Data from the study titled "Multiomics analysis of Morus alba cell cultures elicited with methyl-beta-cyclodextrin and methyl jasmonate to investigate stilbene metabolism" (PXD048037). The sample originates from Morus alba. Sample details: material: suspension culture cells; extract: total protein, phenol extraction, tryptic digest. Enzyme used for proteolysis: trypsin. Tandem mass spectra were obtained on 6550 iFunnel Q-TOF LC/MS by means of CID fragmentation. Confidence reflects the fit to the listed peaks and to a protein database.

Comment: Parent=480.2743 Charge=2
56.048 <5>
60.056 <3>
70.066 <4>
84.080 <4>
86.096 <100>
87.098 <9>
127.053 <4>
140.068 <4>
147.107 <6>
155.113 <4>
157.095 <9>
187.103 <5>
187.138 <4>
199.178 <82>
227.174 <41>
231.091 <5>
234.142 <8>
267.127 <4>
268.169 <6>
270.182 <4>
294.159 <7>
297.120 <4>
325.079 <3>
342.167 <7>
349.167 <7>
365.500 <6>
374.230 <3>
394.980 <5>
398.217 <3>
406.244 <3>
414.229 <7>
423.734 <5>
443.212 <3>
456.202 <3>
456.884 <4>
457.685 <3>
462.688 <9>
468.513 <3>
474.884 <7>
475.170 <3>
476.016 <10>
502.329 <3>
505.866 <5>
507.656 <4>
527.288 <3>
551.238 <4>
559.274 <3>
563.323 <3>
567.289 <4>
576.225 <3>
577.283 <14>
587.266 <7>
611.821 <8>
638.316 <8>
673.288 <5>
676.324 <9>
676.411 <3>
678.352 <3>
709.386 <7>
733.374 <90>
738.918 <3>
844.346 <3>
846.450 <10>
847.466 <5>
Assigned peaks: y2 at 234.142, y3 at 349.167, y5 at 577.283, y7 at 733.374, y8 at 846.450, y8^2 at 423.734, b2 at 227.174, y5-18 at 559.274, a2 at 199.178, int. GV at 157.095, int. IGV at 270.182, int. VDLD at 443.212, imm. K-17 at 84.080, imm. L/I at 86.096, imm. L/I+i at 87.098
Proposed sequence: IIGVDLDSK
How sure: probable, 95%
Modifications: none
Chemical formula: C42H74N10O15
Monoisotopic mass: 958.5335 Da
Mass error: +0.6 ppm
Intensity explained: 62%
Bonds covered: 5 of 8
Protein match: S-(hydroxymethyl)glutathione dehydrogenase (L484_015899, W9QX22)
Protein positions: 236-244